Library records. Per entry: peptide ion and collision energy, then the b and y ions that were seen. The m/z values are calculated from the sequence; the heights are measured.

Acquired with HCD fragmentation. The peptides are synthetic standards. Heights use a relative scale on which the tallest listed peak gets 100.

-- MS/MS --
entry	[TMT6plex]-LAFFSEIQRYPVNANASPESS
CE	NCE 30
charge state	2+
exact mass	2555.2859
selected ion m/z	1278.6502
m/z height assignment
322.124 3 y3
343.254 36 b1
414.291 41 b2
419.177 64 y4
506.209 25 y5
561.360 35 b3
577.246 3 y6
691.289 6 y7
708.428 23 b4
742.909 3 b10++
795.460 10 b5
840.969 6 b12++
876.369 8 y9
897.991 11 b13++
924.503 19 b6
933.509 10 b14++
990.531 29 b15++
1026.049 47 b16++
1037.587 19 b7
1069.565 100 b17++
1072.491 19 y11
1165.646 15 b8
1182.613 37 b19++
1226.129 37 b20++
1235.554 14 y12
1321.747 16 b9
1391.655 11 y13
1484.810 23 b10
1519.714 8 y14
1632.798 7 y15
1680.931 9 b12

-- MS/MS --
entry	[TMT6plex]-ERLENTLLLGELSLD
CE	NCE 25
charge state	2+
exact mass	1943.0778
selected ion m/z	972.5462
m/z height assignment
247.129 1 y2
334.161 1 y3
359.213 1 b1
447.245 1 y4
599.853 1 b8++
633.309 1 y6
656.395 1 b9++
684.906 1 b10++
746.393 1 y7
749.427 4 b11++
757.441 1 b4
805.969 6 b12++
849.485 6 b13++
859.477 1 y8
871.484 1 b5
906.027 3 b14++
972.531 100 b6
1085.615 1 b7
1198.699 1 b8
1311.783 1 b9
1368.805 1 b10
1497.847 1 b11
1610.932 1 b12

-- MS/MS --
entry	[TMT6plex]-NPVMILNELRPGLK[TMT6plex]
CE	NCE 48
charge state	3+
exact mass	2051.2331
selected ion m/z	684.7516
m/z height assignment
322.221 4 y4++
344.213 100 b1
376.276 35 y1
400.271 3 y5++
441.266 33 b2
456.813 15 y6++
489.360 7 y2
540.334 51 b3
546.381 21 y3
578.356 2 y8++
634.898 2 y9++
643.434 80 y4
671.375 58 b4
691.440 2 y10++
756.960 5 y11++
784.459 25 b5
806.495 2 y12++
855.021 5 y13++
897.543 7 b6
912.619 8 y6
1011.586 2 b7
1041.662 2 y7
1140.628 2 b8
1155.705 8 y8
1253.713 2 b9
1268.789 7 y9
1381.873 6 y10
1512.913 6 y11